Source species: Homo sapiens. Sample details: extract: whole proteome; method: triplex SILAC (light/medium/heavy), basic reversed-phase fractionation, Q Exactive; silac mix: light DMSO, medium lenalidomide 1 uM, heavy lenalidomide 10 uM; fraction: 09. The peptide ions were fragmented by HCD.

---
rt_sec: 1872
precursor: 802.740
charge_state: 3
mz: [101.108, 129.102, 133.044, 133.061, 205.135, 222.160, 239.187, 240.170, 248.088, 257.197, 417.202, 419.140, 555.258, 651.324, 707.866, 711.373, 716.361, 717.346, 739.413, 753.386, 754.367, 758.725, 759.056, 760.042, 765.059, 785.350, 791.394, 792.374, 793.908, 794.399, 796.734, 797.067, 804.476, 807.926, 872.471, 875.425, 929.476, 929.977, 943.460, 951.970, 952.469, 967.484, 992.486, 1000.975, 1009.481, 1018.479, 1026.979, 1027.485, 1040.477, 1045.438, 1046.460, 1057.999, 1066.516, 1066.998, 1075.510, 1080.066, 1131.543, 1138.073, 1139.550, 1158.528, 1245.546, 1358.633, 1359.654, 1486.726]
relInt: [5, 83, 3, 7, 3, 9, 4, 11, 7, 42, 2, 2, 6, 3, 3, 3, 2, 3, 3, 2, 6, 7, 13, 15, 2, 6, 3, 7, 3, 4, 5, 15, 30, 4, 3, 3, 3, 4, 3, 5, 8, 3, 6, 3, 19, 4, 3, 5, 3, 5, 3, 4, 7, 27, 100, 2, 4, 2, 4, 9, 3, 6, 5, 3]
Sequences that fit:
* KKPSSEERETEISLKDSTLDN (0.99)
Chemical formula: C99H168N28O41; Intensity explained: 66%; Protein match: PC4 and SFRS1-interacting protein (PSIP1, O75475); Location: 510-530; Organism: Homo sapiens; Neutral mass: 2405.198 Da
Matched peaks:
1075.510,y19(2+)
129.102,b2(2+)
257.197,b2
1066.998,y19-NH3(2+)
797.067,parent-NH3(3+)
760.042,y20(3+)
240.170,b2-NH3
792.374,y7
133.061,y1
1066.516,y19-H2O(2+)
248.088,y2
992.486,y9
101.108,a1
796.734,parent-H2O(3+)
1027.485,y18(2+) isotope
1139.550,y20(2+)
929.977,b16(2+) isotope
1018.479,y18-NH3(2+)
807.926,b14(2+)
239.187,b2-H2O
929.476,b16(2+)
717.346,y19(3+)
1026.979,y18(2+)
707.866,b12(2+)
875.425,y15(2+)
651.324,b11(2+)
1080.066,b19(2+)